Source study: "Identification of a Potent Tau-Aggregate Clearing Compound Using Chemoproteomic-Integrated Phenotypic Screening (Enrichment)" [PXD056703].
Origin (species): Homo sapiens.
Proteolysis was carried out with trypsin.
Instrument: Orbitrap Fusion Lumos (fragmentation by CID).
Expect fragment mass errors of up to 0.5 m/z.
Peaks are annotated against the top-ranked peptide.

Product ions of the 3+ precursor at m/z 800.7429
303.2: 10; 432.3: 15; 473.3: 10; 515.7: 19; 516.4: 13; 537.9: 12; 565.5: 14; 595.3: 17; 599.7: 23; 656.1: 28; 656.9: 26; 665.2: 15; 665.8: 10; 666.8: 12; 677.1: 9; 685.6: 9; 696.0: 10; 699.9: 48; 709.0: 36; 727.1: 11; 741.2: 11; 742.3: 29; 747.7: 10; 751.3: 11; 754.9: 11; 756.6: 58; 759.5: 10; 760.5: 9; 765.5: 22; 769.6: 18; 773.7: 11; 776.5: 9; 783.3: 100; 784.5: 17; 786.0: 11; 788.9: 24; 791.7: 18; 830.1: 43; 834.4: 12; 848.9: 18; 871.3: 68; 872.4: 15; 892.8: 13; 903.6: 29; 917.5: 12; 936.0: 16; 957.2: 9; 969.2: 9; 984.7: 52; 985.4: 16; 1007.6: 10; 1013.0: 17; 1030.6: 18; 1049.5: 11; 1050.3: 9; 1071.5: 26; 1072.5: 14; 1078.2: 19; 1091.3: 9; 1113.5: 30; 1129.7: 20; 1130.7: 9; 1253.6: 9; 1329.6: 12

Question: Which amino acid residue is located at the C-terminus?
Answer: R (arginine).

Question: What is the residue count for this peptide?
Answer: Number of residues: 20.

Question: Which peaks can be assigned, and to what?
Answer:
* 303.2 = y3
* 432.3 = y4
* 595.3 = y5
* 742.3 = y6
* 871.3 = y7
* 984.7 = y8
* 1071.5 = y9
* 917.5 = b7
* 1030.6 = b8
* 1129.7 = b9
* 1329.6 = b11
* 709.0 = b12^2
* 765.5 = b13^2
* 830.1 = b14^2
* 903.6 = b15^2
* 985.4 = b16^2
* 1049.5 = b17^2
* 1078.2 = b18^2
* 1113.5 = b19^2
* 699.9 = b12-18^2
* 756.6 = b13-18^2
* 872.4 = y7 isotope
* 1072.5 = y9 isotope
* 1130.7 = b9 isotope

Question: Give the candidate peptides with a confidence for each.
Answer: [TMT6plex]-GALSDDEIVSLSIEFYEGAR [near certain, 99%]

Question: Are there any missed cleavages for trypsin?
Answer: Missed sites: 0.

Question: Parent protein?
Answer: Polycomb group RING finger protein 2 (PCGF2, P35227), residues 123 to 142.

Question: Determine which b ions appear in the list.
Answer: b7, b8, b9, b11, b12, b13, b14, b15, b16, b17, b18 and b19.